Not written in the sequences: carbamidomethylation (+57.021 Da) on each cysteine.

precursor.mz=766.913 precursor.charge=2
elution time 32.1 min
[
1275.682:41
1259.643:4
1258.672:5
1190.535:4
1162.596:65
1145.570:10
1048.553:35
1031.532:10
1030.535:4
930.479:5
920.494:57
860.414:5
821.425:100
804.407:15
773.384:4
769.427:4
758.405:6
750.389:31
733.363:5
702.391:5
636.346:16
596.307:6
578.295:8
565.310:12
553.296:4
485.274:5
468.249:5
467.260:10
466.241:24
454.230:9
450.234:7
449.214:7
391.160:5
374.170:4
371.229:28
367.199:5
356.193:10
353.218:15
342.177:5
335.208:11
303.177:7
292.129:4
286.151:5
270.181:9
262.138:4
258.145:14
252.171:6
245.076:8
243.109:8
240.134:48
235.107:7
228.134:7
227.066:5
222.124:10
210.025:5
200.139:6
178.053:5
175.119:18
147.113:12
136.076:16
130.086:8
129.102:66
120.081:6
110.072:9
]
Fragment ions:
y1: 175.119
y2: 303.177
y3: 466.241
y4: 565.310
y5: 636.346
y6: 750.389
y7: 821.425
y8: 920.494
y9: 1048.553
y10: 1162.596
y11: 1275.682
y12^2: 702.391
b2: 258.145
b3: 371.229
b4: 485.274
y2-NH3: 286.151
y3-NH3: 449.214
y6-NH3: 733.363
y7-NH3: 804.407
y9-NH3: 1031.532
y10-NH3: 1145.570
b2-H2O: 240.134
b3-H2O: 353.218
b4-H2O: 467.260
b4-NH3: 468.249
b5-NH3: 596.307
p-NH3^2: 758.405
internal-LN-CO: 200.139
internal-LN: 228.134
internal-NQ: 243.109
internal-YQ: 292.129
internal-NQV: 342.177
internal-LNQ: 356.193
Y immonium: 136.076
Candidate peptides:
#1 EKLNQVANAVYQR (secure)
Mods: none
Monoisotopic mass: 1531.8107 Da
Matched intensity: 72%
Cleavages seen: 12 of 12
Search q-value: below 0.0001
Order not shown by the fragments: none
Probable co-eluting peptide: EDVTDNSGYVSGYK [z=2] - y1 147.113, b2 245.076, y3 367.199, y4 454.230, y5 553.296, y7 773.384, y8 860.414, y11 1190.535

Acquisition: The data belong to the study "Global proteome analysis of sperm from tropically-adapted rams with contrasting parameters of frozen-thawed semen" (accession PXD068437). Sample source (organism): Ovis aries. Experimental condition: strain: hair sheep. The proteins had been digested by trypsin. Spectra from Q Exactive Plus.